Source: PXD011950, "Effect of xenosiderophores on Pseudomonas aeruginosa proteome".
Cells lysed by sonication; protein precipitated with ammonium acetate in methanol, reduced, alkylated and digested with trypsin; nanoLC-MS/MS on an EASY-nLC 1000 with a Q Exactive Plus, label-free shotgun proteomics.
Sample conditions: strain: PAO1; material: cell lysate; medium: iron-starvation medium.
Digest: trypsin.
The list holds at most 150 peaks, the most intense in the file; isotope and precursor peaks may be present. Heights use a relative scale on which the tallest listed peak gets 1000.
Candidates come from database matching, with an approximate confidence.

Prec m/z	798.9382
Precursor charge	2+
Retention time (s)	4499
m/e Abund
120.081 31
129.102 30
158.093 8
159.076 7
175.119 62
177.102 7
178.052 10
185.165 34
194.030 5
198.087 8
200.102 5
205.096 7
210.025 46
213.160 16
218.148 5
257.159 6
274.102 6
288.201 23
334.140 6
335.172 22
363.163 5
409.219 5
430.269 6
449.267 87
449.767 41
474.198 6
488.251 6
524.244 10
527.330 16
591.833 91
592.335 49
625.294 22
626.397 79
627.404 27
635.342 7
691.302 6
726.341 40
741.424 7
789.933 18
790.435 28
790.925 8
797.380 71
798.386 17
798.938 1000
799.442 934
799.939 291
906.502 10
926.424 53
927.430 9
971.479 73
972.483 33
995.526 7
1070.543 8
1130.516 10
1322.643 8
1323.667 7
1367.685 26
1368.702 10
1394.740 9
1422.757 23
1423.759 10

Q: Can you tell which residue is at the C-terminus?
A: R, arginine.

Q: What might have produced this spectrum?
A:
1. VISDAVDRDVGPVVR (prob. 99%)

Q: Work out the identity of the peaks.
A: 158.09 is y1-NH3, 175.12 is y1, 185.17 is a2, 213.16 is b2, 257.16 is y2-NH3, 274.10 is int SDA, 449.27 is y8^2, 449.77 is y8^2+i, 527.33 is y5, 591.83 is y11^2, 592.34 is y11^2+i, 626.40 is y6, 627.40 is y6+i, 741.42 is y7, 789.93 is p-H2O^2, 790.44 is p-H2O^2+i, 798.94 is p^2, 799.44 is p^2+i, 799.94 is p^2+2i, 971.48 is b9, 972.48 is b9+i, 995.53 is y9-NH3, 1070.54 is b10, 1367.69 is y13-NH3, 1422.76 is b14, 1423.76 is b14+i